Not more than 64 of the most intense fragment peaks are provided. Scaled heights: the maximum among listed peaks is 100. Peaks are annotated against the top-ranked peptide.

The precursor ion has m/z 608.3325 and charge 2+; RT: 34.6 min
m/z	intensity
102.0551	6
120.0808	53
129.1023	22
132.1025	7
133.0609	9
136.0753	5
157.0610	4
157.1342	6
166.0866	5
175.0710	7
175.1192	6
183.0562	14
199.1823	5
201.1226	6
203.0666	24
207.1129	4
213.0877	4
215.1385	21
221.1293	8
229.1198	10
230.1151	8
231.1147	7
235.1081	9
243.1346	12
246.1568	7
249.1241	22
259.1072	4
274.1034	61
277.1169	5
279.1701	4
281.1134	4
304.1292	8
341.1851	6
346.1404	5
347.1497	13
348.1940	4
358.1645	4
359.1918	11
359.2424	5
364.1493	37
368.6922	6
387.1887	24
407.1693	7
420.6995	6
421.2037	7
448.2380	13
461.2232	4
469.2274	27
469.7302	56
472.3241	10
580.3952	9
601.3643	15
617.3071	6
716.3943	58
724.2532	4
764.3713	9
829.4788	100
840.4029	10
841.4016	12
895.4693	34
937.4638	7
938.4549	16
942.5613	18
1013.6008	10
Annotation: y1 +R at 175.1192, y2 +A at 246.1568, y3 +I at 359.2424, y4 +I at 472.3241, y5 +E at 601.3643, y6 +D at 716.3943, y7 +L at 829.4788, y8 +I at 942.5613, y9 +A at 1013.6008, b2 +SD at 203.0666, b3 +A at 274.1034, b4 +I at 387.1887, a2 at 175.0710, a4 at 359.1918, internal LDE at 358.1645, immonium E at 102.0551
Top candidate: SDAILDEIIAR (confidence 99%)
Molecular formula: C52H90N14O19; Calculated monoisotopic mass: 1214.6507 Da; Intensity explained: 39%; From protein: S-adenosylmethionine synthase (metK, A0A1M6I210); Protein positions: 24-34; Observed mass: 1214.650 Da; Termini: one end was not made by the enzyme; Order taken from the database: S1-D2

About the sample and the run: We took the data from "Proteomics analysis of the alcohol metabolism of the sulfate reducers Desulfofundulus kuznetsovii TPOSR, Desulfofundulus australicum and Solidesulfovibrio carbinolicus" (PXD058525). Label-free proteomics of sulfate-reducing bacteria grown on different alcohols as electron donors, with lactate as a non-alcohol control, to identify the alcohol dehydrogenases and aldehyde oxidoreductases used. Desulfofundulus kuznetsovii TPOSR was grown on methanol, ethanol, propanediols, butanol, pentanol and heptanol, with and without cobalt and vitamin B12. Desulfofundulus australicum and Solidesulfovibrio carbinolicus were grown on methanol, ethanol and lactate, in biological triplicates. Protease for the digest: trypsin. Acquired on Orbitrap Exploris 480 with HCD.